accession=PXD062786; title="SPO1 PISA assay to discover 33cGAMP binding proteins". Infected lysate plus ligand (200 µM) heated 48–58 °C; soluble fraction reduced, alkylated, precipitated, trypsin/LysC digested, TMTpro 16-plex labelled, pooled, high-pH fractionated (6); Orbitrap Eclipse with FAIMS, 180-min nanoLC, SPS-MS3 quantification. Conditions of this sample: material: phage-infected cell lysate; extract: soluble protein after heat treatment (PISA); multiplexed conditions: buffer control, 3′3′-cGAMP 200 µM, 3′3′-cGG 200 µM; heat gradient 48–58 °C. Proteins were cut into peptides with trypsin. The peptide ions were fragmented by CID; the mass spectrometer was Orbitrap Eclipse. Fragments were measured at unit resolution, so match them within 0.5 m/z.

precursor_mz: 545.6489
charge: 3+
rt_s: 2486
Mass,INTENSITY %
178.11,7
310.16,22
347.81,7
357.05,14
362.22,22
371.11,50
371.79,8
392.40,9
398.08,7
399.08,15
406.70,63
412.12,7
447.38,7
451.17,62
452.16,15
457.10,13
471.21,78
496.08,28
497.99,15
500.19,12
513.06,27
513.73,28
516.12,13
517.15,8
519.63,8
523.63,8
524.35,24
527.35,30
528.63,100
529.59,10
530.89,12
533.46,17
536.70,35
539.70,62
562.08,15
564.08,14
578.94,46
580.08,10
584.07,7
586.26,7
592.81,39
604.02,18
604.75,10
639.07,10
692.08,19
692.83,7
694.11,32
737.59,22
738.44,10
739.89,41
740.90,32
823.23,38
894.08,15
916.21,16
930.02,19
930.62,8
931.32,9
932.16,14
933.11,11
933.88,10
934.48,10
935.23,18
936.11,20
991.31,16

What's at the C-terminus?
K = lysine.

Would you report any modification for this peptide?
Yes. To report: a TMTpro tag on the N-terminus and a TMTpro tag on K9.

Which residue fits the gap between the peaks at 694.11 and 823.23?
Observed 129.12, residue mass 129.04, matched to glutamate (E).

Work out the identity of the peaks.
451.17 is y1 +K[+304.2071] | 578.94 is y2 +Q | 694.11 is y3 +D | 347.81 is y3^2 | 823.23 is y4 +E | 412.12 is y4^2 | 894.08 is y5 +A | 447.38 is y5^2 | 516.12 is y6^2 +H | 604.02 is b3 +[+304.2071]-IVS | 371.11 is b4^2 +H | 406.70 is b5^2 +A | 471.21 is b6^2 +E | 528.63 is b7^2 +D | 592.81 is b8^2 +Q | 562.08 is y2-NH3 | 586.26 is b3-H2O | 362.22 is b4-H2O^2 | 519.63 is b7-H2O^2 | 539.70 is parent-H2O^3 | 452.16 is y1+i | 580.08 is y2+i

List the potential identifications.
[+304.2071]-IVSHAEDQK[+304.2071] - almost certain, 99%